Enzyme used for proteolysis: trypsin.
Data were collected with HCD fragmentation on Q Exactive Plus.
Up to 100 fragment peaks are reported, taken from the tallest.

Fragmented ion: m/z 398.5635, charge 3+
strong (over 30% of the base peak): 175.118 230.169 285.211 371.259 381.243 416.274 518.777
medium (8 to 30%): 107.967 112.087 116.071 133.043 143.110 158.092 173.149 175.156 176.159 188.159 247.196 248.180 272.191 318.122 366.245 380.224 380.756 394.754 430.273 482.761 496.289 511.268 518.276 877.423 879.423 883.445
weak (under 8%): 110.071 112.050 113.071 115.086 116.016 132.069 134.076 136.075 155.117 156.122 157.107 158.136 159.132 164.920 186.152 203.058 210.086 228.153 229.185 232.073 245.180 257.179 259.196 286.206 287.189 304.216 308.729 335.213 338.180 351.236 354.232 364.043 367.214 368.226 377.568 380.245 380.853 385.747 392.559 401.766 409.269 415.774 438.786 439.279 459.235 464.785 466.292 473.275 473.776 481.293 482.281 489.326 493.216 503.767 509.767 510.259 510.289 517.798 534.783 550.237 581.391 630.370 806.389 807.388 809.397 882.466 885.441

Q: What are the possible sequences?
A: (+229.16)-GK(+229.16)GSAC(+57.02)R - almost certain, 99%

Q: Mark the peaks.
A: 112.087 is imm(R-NH3) | 133.043 is imm(C(cam)) | 157.107 is y1-H2O | 158.092 is y1-NH3 | 175.118 is y1 | 230.169 is whole tag | 259.196 is a1 | 287.189 is b1 | 318.122 is y2-NH3 | 351.236 is b3++ | 385.747 is b4-H2O++ | 392.559 is prec-H2O+++ | 394.754 is b4++ | 430.273 is b5++ | 493.216 is y4 | 510.289 is b6++ | 550.237 is y5

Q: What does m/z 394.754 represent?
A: m/z 394.754 corresponds to b4++, i.e. the first 4 residues (GKGS), charge 2+.